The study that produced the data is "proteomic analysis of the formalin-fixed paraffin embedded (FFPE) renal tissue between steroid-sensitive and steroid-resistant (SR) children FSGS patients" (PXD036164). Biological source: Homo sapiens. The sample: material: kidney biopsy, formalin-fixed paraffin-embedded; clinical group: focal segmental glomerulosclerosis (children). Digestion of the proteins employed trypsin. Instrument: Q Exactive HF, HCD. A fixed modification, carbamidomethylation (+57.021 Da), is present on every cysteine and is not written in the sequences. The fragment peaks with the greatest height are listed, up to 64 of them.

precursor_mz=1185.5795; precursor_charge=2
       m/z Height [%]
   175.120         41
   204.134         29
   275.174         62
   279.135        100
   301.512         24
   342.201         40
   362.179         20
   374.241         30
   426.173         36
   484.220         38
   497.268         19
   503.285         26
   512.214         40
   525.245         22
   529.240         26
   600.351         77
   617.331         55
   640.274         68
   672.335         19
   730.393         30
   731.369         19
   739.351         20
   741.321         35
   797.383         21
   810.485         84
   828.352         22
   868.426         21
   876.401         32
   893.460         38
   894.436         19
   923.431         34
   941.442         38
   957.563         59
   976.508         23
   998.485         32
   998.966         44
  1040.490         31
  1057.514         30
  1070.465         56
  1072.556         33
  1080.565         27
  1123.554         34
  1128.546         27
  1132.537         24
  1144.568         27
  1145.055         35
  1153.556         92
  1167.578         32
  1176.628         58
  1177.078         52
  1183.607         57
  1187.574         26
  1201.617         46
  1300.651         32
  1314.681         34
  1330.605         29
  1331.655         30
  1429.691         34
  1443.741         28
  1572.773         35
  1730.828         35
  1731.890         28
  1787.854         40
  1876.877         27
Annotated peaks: 204.134 is y2+, 275.174 is y3+, 374.241 is y4+, 484.220 is a5+, 503.285 is y5+, 512.214 is b5+, 617.331 is y6+, 640.274 is b6+, 741.321 is b7+, 828.352 is b8+, 893.460 is y8+, 923.431 is b9-H2O+, 941.442 is b9+, 976.508 is y9-CH4SO+, 998.485 is y17++, 998.966 is b17++, 1040.490 is y9+, 1070.465 is b10+, 1177.078 is precursor-NH3++, 1187.574 is y10+, 1300.651 is y11+, 1330.605 is b12+, 1429.691 is y12+
Sequence: DGTTHQTSLELFM[Oxidation]YLNEVAGK
Match confidence: firm, 99%
Alternative assignments: none found
Formula: C103H160N26O36S; Matched intensity: 37%; Bond coverage: 15 of 20; Protein: Argininosuccinate synthase (ASS1, P00966); Neutral mass: 2369.144 Da
Probably mixed in: LLDIESQEELEDFPLPTVQR, charge 2, m/z 1186.12; its peaks: 175.120 is y1+, 342.201 is b3+, 600.351 is y5+, 810.485 is y7+, 1057.514 is b9+, 1201.617 is y10+